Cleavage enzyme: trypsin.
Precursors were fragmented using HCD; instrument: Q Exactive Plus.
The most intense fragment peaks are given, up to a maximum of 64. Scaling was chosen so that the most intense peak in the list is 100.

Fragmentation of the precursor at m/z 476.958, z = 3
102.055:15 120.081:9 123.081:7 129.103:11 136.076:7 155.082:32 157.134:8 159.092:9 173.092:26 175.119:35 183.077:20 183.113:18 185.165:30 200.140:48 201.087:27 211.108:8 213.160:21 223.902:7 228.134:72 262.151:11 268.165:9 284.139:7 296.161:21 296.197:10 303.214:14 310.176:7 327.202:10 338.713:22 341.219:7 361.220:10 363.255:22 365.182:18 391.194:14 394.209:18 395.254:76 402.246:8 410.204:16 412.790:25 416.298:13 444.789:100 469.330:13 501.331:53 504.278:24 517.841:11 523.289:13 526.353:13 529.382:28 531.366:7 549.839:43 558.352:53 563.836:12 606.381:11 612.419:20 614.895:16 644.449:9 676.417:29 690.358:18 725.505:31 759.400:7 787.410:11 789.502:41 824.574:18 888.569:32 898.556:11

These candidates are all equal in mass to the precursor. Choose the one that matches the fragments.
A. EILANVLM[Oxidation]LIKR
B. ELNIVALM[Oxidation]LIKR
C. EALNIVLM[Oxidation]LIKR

C fits best. The counts of b and y ions that match are 10 for A, 8 for B and 14 for C.

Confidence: confident
Ion assignments:
| m/z | ion |
|---|---|
| 175.119 | y1+ |
| 303.214 | y2+ |
| 416.298 | y3+ |
| 529.382 | y4+ |
| 676.417 | y5+ |
| 338.713 | y5++ |
| 789.502 | y6+ |
| 395.254 | y6++ |
| 888.569 | y7+ |
| 444.789 | y7++ |
| 501.331 | y8++ |
| 558.352 | y9++ |
| 614.895 | y10++ |
| 201.087 | b2+ |
| 200.140 | y3-NH3++ |
| 612.419 | y5-CH4SO+ |
| 725.505 | y6-CH4SO+ |
| 363.255 | y6-CH4SO++ |
| 824.574 | y7-CH4SO+ |
| 412.790 | y7-CH4SO++ |
| 469.330 | y8-CH4SO++ |
| 526.353 | y9-CH4SO++ |
| 549.839 | y9-NH3++ |
| 606.381 | y10-NH3++ |
| 183.077 | b2-H2O+ |
| 296.161 | b3-H2O+ |
| 410.204 | b4-H2O+ |
| 523.289 | b5-H2O+ |
| 102.055 | a1+ |
| 173.092 | a2+ |
| 185.165 | int. IV-CO |
| 213.160 | int. IV |
| 228.134 | int. LN |
| 327.202 | int. NIV |
| 341.219 | int. LNI |